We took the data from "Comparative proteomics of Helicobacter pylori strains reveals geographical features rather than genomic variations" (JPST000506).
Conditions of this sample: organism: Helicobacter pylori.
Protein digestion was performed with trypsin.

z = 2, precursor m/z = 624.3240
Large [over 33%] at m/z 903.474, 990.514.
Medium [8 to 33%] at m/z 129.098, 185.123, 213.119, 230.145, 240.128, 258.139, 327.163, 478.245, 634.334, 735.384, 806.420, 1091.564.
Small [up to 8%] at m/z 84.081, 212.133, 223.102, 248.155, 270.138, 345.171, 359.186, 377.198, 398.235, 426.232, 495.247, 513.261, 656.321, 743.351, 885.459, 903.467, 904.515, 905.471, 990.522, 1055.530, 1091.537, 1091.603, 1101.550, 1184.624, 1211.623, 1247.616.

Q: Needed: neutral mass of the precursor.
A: It is 1246.633 Da, since (m/z − 1.00728) × 2 gives that value.

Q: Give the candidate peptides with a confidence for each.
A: AVSSPATGITDTK, 98%

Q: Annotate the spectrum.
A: y10 at 990.514; y9 at 903.474; b4-H2O at 327.163; b3-H2O at 240.128; b3 at 258.139; y7 at 735.384; a3 at 230.145; y6 at 634.334; y8 at 806.420; y2 at 248.155; b10 at 885.459; immonium K-NH3 at 84.081; y7-H2O++ at 359.186; b12 at 1101.550; b6 at 513.261; b6-H2O at 495.247; b4 at 345.171

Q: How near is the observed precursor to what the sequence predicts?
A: Calculation gives m/z 624.3275, hence an error of -5.6 ppm.